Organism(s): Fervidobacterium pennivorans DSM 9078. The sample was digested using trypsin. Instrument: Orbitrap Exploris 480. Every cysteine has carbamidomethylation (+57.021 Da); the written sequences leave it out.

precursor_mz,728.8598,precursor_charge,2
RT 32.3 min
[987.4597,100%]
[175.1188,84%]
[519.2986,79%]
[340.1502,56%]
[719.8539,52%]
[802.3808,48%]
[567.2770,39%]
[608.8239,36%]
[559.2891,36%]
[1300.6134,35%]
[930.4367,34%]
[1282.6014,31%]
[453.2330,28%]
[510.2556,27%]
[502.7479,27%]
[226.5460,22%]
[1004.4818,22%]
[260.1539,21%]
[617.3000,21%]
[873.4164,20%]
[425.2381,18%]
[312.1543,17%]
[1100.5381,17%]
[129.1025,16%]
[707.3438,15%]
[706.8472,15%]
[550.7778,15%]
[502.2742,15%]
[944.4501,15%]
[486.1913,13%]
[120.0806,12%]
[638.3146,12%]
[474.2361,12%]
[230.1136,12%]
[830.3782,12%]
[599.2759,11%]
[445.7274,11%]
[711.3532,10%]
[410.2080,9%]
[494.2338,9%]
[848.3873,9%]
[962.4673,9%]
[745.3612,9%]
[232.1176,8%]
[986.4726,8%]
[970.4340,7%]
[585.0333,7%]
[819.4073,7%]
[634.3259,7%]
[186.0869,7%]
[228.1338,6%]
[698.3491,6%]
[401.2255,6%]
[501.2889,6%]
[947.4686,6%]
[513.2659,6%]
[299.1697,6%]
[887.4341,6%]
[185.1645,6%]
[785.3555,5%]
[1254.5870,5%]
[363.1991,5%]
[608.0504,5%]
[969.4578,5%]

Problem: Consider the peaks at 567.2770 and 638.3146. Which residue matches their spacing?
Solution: That is a gap of 71.0376, so it matches alanine (A) (residue mass 71.0371).

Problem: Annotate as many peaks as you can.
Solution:
mz,ion
175.1188,y1
519.2986,y4
634.3259,y5
819.4073,y7
410.2080,y7++
445.7274,y8++
947.4686,y9
474.2361,y9++
1004.4818,y10
502.7479,y10++
559.2891,y11++
608.8239,y12++
340.1502,b3
453.2330,b4
510.2556,b5
567.2770,b6
638.3146,b7
1282.6014,b13
401.2255,y3-NH3
501.2889,y4-H2O
502.2742,y4-NH3
617.3000,y5-NH3
745.3612,y6-NH3
802.3808,y7-NH3
873.4164,y8-NH3
930.4367,y9-NH3
986.4726,y10-H2O
987.4597,y10-NH3
494.2338,y10-NH3++
1100.5381,y11-NH3
550.7778,y11-NH3++
312.1543,a3
425.2381,a4
719.8539,precursor-H2O++
186.0869,int. GQ
228.1338,int. LGG
299.1697,int. LGGA

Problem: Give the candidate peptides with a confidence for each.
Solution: [Gln->pyro-Glu]-QEVLGGAGQDTSRR (prob. 0.99)

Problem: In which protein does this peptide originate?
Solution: Fibronectin type-III domain-containing protein (Ferpe_1845, H9UEF3), residues 739 to 752.